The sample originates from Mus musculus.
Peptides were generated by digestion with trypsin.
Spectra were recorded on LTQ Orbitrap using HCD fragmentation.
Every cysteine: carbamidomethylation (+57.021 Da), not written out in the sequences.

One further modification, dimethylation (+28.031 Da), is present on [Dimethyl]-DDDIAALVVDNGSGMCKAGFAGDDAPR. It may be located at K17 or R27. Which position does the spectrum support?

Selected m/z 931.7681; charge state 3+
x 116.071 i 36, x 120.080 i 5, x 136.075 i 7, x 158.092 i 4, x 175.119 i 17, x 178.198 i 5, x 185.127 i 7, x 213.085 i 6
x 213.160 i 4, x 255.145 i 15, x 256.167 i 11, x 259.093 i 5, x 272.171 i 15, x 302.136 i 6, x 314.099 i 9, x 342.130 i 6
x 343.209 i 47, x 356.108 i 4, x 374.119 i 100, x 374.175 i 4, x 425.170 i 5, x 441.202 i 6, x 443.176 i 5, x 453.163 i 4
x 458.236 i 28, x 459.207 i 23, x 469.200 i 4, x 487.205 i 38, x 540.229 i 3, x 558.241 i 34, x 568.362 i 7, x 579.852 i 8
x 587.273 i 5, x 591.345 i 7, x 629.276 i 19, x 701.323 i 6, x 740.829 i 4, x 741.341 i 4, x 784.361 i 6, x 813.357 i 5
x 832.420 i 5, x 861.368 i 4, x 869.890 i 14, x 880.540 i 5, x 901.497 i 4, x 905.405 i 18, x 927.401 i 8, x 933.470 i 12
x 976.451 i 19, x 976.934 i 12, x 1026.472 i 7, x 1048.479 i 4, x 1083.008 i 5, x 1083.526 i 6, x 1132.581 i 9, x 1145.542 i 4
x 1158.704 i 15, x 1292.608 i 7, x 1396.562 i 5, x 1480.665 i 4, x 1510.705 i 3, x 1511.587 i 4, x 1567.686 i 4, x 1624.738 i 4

Agreement with y(3) at 343.209, y(4) at 458.236 and y(10) at 976.451 is found for K17 but not for R27. The site is K17, that is, [Dimethyl]-DDDIAALVVDNGSGMCK[Dimethyl]AGFAGDDAPR.

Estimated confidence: highly likely, 90%
Fragment annotation: 374.119 b(3); 343.209 y(3); 487.205 b(4); 116.071 a(1); 558.241 b(5); 458.236 y(4); 459.207 a(4); 629.276 b(6); 976.451 y(10); 905.405 y(9); 175.119 y(1); 272.171 y(2); 255.145 y(2)-NH3; 869.890 y(17) 2+; 976.934 y(19) 2+; 256.167 int(IAA); 1132.581 y(11); 927.401 y(18) 2+; 185.127 int(IA); 1026.472 y(20) 2+; 1292.608 y(12); 441.202 y(4)-NH3; 784.361 y(15) 2+; 701.323 y(7); 259.093 b(2); 1083.008 y(21) 2+; 120.080 immonium F; 1624.738 y(16); 356.108 b(3)-H2O; 1480.665 y(14); 740.829 y(14) 2+; 213.160 int(LV); 469.200 b(4)-H2O; 1567.686 y(15); 1145.542 y(23)-NH3 2+; 158.092 y(1)-NH3; 861.368 y(17)-NH3 2+; 540.229 b(5)-H2O